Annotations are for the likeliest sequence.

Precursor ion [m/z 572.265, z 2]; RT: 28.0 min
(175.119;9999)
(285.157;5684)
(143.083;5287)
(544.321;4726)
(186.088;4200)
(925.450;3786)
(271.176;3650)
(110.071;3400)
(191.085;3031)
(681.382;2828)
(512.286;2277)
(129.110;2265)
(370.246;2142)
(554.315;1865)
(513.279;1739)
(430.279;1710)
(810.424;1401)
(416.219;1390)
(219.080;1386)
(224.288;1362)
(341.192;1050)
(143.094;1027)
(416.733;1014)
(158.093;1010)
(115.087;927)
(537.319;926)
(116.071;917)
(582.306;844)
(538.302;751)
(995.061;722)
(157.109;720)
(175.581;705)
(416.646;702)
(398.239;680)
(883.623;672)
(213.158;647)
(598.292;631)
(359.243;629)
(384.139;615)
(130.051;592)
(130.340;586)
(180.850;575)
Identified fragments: 110.07 is imm H, 115.09 is internal AA-CO, 143.08 is internal AA, 157.11 is y(1)-H2O+, 158.09 is y(1)-NH3+, 175.12 is y(1)+, 186.09 is internal NA, 191.09 is a(2)+, 219.08 is b(2)+, 271.18 is y(2)-NH3+, 341.19 is y(6)++, 359.24 is y(3)+, 384.14 is b(7)-H2O++, 430.28 is y(4)+, 544.32 is y(5)+, 681.38 is y(6)+, 810.42 is y(7)+, 925.45 is y(8)+
Top candidate: SMDEHNAALR
Confidence: 99%
Other possibilities: none close
Mods: none
Molecular formula: C45H74N16O17S
Monoisotopic mass: 1142.5139 Da
Intensity explained: 62%
Bond coverage: 7 of 9
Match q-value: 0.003
Species: Homo sapiens
Measured neutral mass: 1142.515 Da
Termini: one end was not made by the enzyme

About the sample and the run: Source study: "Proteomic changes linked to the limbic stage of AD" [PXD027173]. The material is from Homo sapiens. The sample: material: brain tissue, entorhinal cortex; clinical group: Alzheimer's disease (Braak stage III-IV); extract: NAS-d3 chemical acetylation, unenriched peptides (global proteome and acetylome). Proteins were cut into peptides with trypsin. Mass spectrometer: Q Exactive HF. Fragmentation method: HCD.